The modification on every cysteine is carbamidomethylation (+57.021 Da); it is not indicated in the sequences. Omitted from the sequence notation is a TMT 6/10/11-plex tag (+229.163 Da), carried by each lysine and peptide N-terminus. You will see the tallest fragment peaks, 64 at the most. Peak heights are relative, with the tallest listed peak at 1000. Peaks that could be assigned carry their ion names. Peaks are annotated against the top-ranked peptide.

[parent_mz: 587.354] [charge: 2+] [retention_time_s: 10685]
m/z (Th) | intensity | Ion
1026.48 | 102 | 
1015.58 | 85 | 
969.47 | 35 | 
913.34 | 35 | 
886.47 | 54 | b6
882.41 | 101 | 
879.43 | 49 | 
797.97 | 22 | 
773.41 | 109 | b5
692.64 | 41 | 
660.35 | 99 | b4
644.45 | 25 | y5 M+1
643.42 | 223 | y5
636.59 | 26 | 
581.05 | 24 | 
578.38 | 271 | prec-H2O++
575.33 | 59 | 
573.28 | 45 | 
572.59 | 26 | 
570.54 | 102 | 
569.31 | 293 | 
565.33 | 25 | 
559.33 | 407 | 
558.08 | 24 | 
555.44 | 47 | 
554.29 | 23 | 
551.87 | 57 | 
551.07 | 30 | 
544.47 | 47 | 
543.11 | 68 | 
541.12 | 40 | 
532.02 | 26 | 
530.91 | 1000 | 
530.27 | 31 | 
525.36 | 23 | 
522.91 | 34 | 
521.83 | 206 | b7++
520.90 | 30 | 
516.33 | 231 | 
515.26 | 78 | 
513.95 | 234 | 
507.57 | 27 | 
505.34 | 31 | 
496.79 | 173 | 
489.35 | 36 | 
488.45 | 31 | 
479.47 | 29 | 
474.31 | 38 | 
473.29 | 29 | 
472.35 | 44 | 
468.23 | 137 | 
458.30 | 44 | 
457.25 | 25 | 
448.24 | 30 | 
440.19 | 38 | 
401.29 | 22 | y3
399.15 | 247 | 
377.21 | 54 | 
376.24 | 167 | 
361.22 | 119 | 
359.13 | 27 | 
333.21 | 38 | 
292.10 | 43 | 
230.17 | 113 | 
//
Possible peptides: {"SVDEILRL": "highly likely, 95%"}
Explained intensity: 17%
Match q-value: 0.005
Measured neutral mass: 1172.693 Da
Specificity: one end was not made by the enzyme
Order taken from the database: S1-D3

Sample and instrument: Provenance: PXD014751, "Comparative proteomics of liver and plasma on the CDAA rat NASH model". The sample was prepared from Rattus norvegicus. The proteins had been digested by trypsin. Instrument: Orbitrap Fusion Lumos (fragmentation by CID). Fragment masses are of low resolution, good to about 0.5 m/z.